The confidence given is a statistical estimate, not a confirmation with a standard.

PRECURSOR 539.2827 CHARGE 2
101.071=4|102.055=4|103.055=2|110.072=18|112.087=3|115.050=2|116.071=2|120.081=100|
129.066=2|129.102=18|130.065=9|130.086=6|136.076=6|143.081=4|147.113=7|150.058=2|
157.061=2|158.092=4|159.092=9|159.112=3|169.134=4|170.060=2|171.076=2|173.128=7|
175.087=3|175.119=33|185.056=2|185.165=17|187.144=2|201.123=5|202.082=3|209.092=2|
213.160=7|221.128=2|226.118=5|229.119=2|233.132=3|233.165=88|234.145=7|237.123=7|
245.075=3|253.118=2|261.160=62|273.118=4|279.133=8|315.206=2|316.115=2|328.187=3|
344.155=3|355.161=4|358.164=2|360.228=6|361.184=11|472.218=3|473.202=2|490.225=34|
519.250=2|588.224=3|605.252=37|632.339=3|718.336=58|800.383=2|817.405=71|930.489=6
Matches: {"FLVLDEADR": "65%", "FLVIDEADR": "30%"}
The sequence fits with Ile and with Leu.
Measured neutral mass: 1076.551 Da
Annotation, assuming the first: y1+ = 175.119, y3+ = 361.184, y4+ = 490.225, y5+ = 605.252, y6+ = 718.336, y7+ = 817.405, y8+ = 930.489, b2+ = 261.160, b3+ = 360.228, y1-NH3+ = 158.092, y2-NH3+ = 273.118, y3-NH3+ = 344.155, y4-H2O+ = 472.218, y4-NH3+ = 473.202, y5-NH3+ = 588.224, y7-NH3+ = 800.383, a2+ = 233.165, internal-LV-CO = 185.165, internal-LD-CO = 201.123, internal-LV = 213.160, internal-LD = 229.119, internal-DE = 245.075, internal-DEA = 316.115, internal-VLD = 328.187, immonium E = 102.055, immonium R-NH3 = 112.087, immonium F = 120.081

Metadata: Sample origin: Drosophila melanogaster. Protease for the digest: trypsin. The measurements used Q Exactive as the mass spectrometer and HCD for fragmentation.